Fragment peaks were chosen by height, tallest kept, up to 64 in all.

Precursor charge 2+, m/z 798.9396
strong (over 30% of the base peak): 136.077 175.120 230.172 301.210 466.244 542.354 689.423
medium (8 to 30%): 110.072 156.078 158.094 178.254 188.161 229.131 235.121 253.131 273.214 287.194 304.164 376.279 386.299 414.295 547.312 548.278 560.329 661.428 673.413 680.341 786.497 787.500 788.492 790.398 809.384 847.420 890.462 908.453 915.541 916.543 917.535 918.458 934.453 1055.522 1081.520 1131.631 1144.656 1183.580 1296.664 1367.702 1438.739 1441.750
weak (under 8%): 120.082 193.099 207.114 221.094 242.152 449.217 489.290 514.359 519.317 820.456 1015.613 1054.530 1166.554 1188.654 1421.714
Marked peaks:
mz,ion
175.120,y1
466.244,y4
680.341,y6
809.384,y7
908.453,y8
1055.522,y9
1183.580,y10
1296.664,y11
301.210,b1
414.295,b2
542.354,b3
689.423,b4
788.492,b5
917.535,b6
1131.631,b8
1188.654,b9
158.094,y1-NH3
229.131,y2-NH3
449.217,y4-NH3
1166.554,y10-NH3
273.214,a1
386.299,a2
514.359,a3
661.428,a4
193.099,internal GY-CO
221.094,internal GY
242.152,internal LQ
120.082,imm F
136.077,imm Y
230.172,intact tag
Rank 1: (tmt)-ALQFVEVDGYAR
Match confidence: 0.99
Theoretical neutral mass: 1595.8510 Da
Precursor error: +8.5 ppm
Matched intensity: 61%
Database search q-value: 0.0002
Measured neutral mass: 1595.865 Da

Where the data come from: Sample organism: Desulfitobacterium hafniense DCB-2. Conditions of this sample: strain: DCB-2; material: cells; extract: OFF-Gel peptide fraction; fraction: 02. Proteolysis was carried out with trypsin. These are HCD spectra acquired on Orbitrap Fusion Lumos.